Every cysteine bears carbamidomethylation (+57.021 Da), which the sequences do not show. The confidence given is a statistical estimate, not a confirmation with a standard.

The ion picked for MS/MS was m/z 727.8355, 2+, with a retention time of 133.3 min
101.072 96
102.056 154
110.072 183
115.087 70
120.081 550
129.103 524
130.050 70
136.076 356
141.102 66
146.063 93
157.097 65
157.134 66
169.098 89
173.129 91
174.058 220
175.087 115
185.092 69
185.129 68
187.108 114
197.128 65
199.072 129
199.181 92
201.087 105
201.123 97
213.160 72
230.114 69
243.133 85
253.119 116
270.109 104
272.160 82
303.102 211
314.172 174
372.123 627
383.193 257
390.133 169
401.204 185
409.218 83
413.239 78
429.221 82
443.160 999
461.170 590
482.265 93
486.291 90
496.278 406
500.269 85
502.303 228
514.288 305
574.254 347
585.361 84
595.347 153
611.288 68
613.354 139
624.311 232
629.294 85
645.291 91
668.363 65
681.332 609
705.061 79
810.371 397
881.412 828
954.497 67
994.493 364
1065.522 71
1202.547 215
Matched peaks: {"253.12": "y2", "409.22": "y3", "624.31": "y6", "681.33": "y7", "810.37": "y8", "881.41": "y9", "994.49": "y10", "174.06": "b1", "303.10": "b2", "390.13": "b3", "461.17": "b4", "574.25": "b5", "645.29": "b6", "1202.55": "b12", "372.12": "b3-H2O", "443.16": "b4-H2O", "146.06": "a1", "157.13": "internal AI-CO", "185.13": "internal AI", "201.09": "internal AE", "272.16": "internal SAI", "314.17": "internal IAE", "401.20": "internal ESAI", "102.06": "immonium E", "120.08": "immonium F"}
Candidate: [Acetyl]-MESAIAEGGASRFS 0.99
Modified residues: acetylation on the N-terminus; Molecular formula: C60H95N17O23S; Calculated monoisotopic mass: 1453.6507 Da; Error: +3.9 ppm; Share of listed intensity explained: 60%; Cleavages seen: 10 of 13; From protein: Eukaryotic translation initiation factor 4 gamma 2 (EIF4G2, P78344); Protein positions: 1-14; Taxon: Homo sapiens

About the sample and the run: The biological material was derived from Homo sapiens. Recorded for this sample: material: glioblastoma cell line cells. The peptide ions were fragmented by HCD.